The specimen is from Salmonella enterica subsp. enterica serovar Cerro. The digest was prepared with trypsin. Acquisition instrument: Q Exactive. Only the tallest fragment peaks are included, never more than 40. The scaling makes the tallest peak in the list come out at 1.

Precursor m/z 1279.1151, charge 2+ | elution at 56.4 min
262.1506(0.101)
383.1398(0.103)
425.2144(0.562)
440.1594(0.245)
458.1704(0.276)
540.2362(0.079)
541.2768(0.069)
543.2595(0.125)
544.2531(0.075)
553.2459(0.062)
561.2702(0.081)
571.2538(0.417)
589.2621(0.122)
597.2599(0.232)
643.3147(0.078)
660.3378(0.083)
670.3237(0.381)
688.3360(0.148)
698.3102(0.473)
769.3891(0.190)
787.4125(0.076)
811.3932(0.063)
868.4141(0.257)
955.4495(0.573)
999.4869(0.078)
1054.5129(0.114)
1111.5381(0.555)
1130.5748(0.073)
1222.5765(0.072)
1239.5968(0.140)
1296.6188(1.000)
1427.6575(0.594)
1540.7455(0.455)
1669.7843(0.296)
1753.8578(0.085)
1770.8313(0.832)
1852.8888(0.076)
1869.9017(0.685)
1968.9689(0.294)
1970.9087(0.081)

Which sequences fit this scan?
EMGTGLVVTELMGQGVSGITGDYSR
Probability correct: 0.99

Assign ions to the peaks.
1296.6188  y13
1770.8313  y17
1869.9017  y18
1427.6575  y14
955.4495  y9
425.2144  y3
1111.5381  y11
698.3102  y6
1540.7455  y15
571.2538  b6-18
670.3237  b7-18
1669.7843  y16
1968.9689  y19
458.1704  b5-18
868.4141  y8
597.2599  y5
769.3891  b8-18
688.3360  b7
1239.5968  y12
589.2621  b6
1054.5129  y10
262.1506  y2
660.3378  a7
561.2702  a6
540.2362  y4
999.4869  b10-18
1852.8888  y18-17
1130.5748  b11
1222.5765  y12-17
811.3932  y7

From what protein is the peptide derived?
Metalloprotease PmbA (pmbA, A0A2T9QDN3), residues 366 to 390 (other genes whose proteins hold it: 2).

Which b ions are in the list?
b6, b7 and b11.